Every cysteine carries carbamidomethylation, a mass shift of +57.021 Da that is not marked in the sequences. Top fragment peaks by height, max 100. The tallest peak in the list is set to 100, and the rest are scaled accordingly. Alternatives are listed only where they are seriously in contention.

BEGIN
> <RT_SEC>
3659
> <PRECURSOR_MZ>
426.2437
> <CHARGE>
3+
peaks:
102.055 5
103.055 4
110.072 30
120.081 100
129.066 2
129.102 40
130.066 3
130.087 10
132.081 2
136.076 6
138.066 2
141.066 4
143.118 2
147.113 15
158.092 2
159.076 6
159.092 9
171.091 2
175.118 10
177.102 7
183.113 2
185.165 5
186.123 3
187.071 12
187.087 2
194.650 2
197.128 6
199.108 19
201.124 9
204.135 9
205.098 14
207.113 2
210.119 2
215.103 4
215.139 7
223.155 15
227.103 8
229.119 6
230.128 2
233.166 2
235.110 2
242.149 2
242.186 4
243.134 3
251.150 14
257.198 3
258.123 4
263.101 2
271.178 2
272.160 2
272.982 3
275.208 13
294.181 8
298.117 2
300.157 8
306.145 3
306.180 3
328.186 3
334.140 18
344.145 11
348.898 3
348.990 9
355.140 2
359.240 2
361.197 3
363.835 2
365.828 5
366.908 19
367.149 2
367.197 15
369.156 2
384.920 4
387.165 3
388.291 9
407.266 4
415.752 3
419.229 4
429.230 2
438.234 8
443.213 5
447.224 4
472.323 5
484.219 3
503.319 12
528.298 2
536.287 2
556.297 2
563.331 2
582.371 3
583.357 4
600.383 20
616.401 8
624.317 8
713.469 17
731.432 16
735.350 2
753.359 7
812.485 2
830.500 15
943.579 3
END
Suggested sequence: FGEIVDIDIKK
ID confidence: near certain, 99%
Monoisotopic mass: 1275.7075 Da | Precursor error: +1.4 ppm | Intensity explained: 45% | Backbone bonds with an ion: 9 of 10 | Protein: Msx2-interacting protein (SPEN, Q96T58) | Protein's organism: Homo sapiens | Measured neutral mass: 1275.709 Da
Fragment ions: imm E 102.055; imm F 120.081; y1-H2O 129.102; y1-NH3 130.087; y1 147.113; a2 177.102; b2-H2O 187.087; y3++ 194.650; b2 205.098; y2-H2O 257.198; y2 275.208; int(GEI) 300.157; a3 306.145; int(IVD) 328.186; b3 334.140; int(DID) 344.145; y3 388.291; y7++ 415.752; a4 419.229; int(VDID) 443.213; b4 447.224; y4 503.319; y9-NH3++ 528.298; y5 616.401; y6 731.432; y7-H2O 812.485; y7 830.500; y8 943.579

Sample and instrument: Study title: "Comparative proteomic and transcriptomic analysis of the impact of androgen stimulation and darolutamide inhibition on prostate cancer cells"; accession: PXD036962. The origin of the sample is Homo sapiens. Androgen-sensitive VCaP prostate cancer cells were stimulated with the synthetic androgen R1881 and treated with the AR antagonist darolutamide, and profiled by label-free proteomics at two time points. The study compares protein responses with transcript responses to androgen stimulation and AR inhibition. Protein digestion was performed with trypsin. The instrument was Q Exactive Plus, and the fragmentation method was HCD.